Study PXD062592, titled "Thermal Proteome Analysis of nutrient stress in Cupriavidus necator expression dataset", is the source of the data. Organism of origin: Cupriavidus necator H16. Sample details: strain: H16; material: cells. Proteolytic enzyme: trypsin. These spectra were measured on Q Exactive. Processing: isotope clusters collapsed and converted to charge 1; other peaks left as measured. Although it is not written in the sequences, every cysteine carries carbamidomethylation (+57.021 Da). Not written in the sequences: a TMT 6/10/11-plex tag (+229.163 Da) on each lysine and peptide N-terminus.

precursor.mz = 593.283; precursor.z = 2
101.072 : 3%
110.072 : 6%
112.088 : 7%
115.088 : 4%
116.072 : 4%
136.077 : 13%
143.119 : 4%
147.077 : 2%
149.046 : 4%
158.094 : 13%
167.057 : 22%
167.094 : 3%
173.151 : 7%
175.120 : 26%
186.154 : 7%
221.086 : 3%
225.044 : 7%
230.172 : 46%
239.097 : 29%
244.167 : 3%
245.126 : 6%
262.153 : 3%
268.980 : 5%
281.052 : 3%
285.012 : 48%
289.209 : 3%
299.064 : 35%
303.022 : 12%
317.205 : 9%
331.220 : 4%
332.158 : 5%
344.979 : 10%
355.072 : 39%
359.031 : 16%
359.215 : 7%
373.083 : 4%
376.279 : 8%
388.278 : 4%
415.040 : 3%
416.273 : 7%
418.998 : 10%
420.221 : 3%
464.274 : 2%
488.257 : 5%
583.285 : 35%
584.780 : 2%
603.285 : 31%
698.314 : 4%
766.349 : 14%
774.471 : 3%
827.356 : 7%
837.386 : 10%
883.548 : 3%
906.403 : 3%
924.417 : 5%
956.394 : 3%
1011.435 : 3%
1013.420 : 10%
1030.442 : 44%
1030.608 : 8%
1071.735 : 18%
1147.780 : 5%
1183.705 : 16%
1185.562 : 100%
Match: EQ[Deamidated]DYASSR - 99%
Mods: deamidation on Q2 | Monoisotopic mass: 1184.5512 Da | Intensity explained: 44% | Backbone bonds with an ion: 7 of 7 | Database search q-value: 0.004 | Precursor neutral mass: 1184.551 Da | Stretches of unproven order: none
Annotation:
101.072 : 3% "none"
110.072 : 6% "none"
112.088 : 7% "imm(R-NH3)"
115.088 : 4% "none"
116.072 : 4% "none"
136.077 : 13% "imm(Y)"
143.119 : 4% "none"
147.077 : 2% "none"
149.046 : 4% "none"
158.094 : 13% "y1-NH3+"
167.057 : 22% "none"
167.094 : 3% "none"
173.151 : 7% "none"
175.120 : 26% "y1+"
186.154 : 7% "none"
221.086 : 3% "none"
225.044 : 7% "none"
230.172 : 46% "whole tag"
239.097 : 29% "none"
244.167 : 3% "none"
245.126 : 6% "y2-NH3+"
262.153 : 3% "y2+"
268.980 : 5% "none"
281.052 : 3% "none"
285.012 : 48% "none"
289.209 : 3% "none"
299.064 : 35% "none"
303.022 : 12% "none"
317.205 : 9% "none"
331.220 : 4% "a1+"
332.158 : 5% "y3-NH3+"
344.979 : 10% "none"
355.072 : 39% "none"
359.031 : 16% "none"
359.215 : 7% "b1+"
373.083 : 4% "none"
376.279 : 8% "none"
388.278 : 4% "none"
415.040 : 3% "none"
416.273 : 7% "none"
418.998 : 10% "none"
420.221 : 3% "y4+"
464.274 : 2% "none"
488.257 : 5% "b2+"
583.285 : 35% "y5+"
584.780 : 2% "none"
603.285 : 31% "b3+"
698.314 : 4% "y6+"
766.349 : 14% "b4+"
774.471 : 3% "none"
827.356 : 7% "y7+"
837.386 : 10% "b5+"
883.548 : 3% "none"
906.403 : 3% "b6-H2O+"
924.417 : 5% "b6+"
956.394 : 3% "none"
1011.435 : 3% "none"
1013.420 : 10% "none"
1030.442 : 44% "none"
1030.608 : 8% "none"
1071.735 : 18% "none"
1147.780 : 5% "none"
1183.705 : 16% "none"
1185.562 : 100% "precursor+"